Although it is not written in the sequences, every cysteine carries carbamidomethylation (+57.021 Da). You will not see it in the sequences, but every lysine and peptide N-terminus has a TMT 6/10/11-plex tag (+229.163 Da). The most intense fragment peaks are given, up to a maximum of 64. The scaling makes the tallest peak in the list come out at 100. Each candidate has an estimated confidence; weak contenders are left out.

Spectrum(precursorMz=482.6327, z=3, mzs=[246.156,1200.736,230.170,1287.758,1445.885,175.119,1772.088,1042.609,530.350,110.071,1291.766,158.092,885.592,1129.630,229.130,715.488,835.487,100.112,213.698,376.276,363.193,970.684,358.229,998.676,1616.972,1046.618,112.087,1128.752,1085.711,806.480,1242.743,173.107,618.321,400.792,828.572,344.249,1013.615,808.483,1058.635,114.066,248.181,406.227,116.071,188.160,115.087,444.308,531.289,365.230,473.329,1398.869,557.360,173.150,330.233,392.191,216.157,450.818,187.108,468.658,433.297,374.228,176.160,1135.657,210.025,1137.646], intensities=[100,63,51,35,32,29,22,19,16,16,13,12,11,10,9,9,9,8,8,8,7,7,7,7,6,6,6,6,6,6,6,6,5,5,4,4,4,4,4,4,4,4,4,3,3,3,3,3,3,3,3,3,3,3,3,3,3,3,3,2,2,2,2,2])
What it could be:
1. QKIGLSDAR - 0.99
Mods: only the fixed ones
Chemical formula: C57[13C]8H114N16[15N]2O18
Theoretical neutral mass: 1444.8768 Da
Protein's organism: Homo sapiens
Precursor neutral mass: 1444.876 Da
Assignments:
112.087 → imm. R-NH3
158.092 → y1-NH3
175.119 → y1
229.130 → y2-NH3
230.170 → tag ion
246.156 → y2
330.233 → a1
358.229 → b1
618.321 → y6
715.488 → b2
828.572 → b3
885.592 → b4
970.684 → a5
998.676 → b5
1085.711 → b6
1200.736 → b7
1445.885 → p

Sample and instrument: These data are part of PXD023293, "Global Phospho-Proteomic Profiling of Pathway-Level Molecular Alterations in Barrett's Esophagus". Species sampled: Homo sapiens. Recorded for this sample: material: esophageal biopsy; multiplexed: Barrett's esophagus, paired adjacent normal and non-Barrett's control biopsies. Proteolytic enzyme: trypsin. Acquisition was done on Q Exactive HF-X. Fragments with a clear isotope pattern were recalculated as singly charged ions.